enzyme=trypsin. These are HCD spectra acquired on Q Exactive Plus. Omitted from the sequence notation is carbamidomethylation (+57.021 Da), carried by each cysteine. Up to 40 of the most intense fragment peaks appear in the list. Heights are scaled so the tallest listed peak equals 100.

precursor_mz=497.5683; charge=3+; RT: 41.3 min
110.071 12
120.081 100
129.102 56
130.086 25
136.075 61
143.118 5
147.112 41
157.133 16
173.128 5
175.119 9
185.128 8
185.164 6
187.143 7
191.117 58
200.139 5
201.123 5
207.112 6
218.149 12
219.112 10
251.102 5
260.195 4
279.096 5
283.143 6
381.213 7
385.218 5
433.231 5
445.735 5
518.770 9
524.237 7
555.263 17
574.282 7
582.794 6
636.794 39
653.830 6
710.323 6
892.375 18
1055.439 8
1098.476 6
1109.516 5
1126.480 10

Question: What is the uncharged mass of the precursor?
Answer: Applying (m/z − 1.00728) × 3 yields 1489.683 Da.

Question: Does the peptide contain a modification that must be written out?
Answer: Negative.

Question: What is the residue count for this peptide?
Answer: 12 residues in total.

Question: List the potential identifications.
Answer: AFYDEQRAEYAK 0.99

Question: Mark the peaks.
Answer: imm F (120.08), y1-18 (129.10), y1-17 (130.09), imm Y (136.08), y1 (147.11), a2 (191.12), y2-18 (200.14), y2-17 (201.12), y2 (218.15), b2 (219.11), int(YD-28) (251.10), int(YD) (279.10), y3 (381.21), y7^2 (433.23), y9^2 (555.26), y10^2 (636.79), y11^2 (710.32), y9 (1109.52)

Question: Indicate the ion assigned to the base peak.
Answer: Identity of m/z 120.081: imm F - the immonium ion of phenylalanine.

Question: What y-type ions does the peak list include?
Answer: y1, y2, y3, y7, y9, y10 and y11.

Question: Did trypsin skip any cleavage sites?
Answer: Yes: after R7 (1 in all).

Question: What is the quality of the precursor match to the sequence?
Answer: The calculated m/z comes out at 497.5685, for an error of -0.5 ppm.